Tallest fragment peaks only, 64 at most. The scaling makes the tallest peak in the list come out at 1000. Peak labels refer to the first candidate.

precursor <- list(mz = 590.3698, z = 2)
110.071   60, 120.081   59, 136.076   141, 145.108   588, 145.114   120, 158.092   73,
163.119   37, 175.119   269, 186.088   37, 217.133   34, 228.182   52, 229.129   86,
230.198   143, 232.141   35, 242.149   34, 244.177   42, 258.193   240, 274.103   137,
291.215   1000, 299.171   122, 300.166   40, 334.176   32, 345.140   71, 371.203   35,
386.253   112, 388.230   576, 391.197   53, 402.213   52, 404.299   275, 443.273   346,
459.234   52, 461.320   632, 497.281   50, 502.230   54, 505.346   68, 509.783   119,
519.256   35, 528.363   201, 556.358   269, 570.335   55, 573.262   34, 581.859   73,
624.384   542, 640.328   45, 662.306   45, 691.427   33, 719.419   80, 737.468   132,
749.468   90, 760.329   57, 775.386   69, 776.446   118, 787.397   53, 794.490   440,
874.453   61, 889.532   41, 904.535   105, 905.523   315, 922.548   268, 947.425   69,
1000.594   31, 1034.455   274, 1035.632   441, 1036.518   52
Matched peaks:
* 291.215 = y1
* 404.299 = y2
* 461.320 = y3
* 624.384 = y4
* 737.468 = y5
* 794.490 = y6
* 922.548 = y7
* 258.193 = b1
* 386.253 = b2
* 443.273 = b3
* 556.358 = b4
* 719.419 = b5
* 776.446 = b6
* 889.532 = b7
* 905.523 = y7-NH3
* 230.198 = a1
* 528.363 = a4
* 691.427 = a5
* 581.859 = parent-NH3²⁺
* 158.092 = internal-QG-CO
* 186.088 = internal-QG
* 299.171 = internal-QGL
* 334.176 = internal-GLY
* 391.197 = internal-GLYG
* 136.076 = imm Y
* 145.108 = intact tag
Proposed peptide: (itraq4)-IQGLYGIK(itraq4) [99%]
Mods: an iTRAQ 4-plex tag on the N-terminus and an iTRAQ 4-plex tag on K8
Monoisotopic mass: 1178.7267 Da
Error: -1.4 ppm
Backbone bonds with an ion: 7 of 7
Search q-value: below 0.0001
Protein: L-lactate dehydrogenase (Ldhal6b, Q8BVP2)
Position in protein: 327-334
Species: Mus musculus
Neutral mass: 1178.725 Da

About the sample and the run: The biological source of the sample is Mus musculus. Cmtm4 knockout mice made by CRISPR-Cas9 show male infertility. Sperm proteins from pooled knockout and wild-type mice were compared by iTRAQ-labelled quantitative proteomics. The sample: material: sperm; itraq mix: Cmtm4 knockout and wild type. Proteolytic enzyme: trypsin. Instrument = Q Exactive.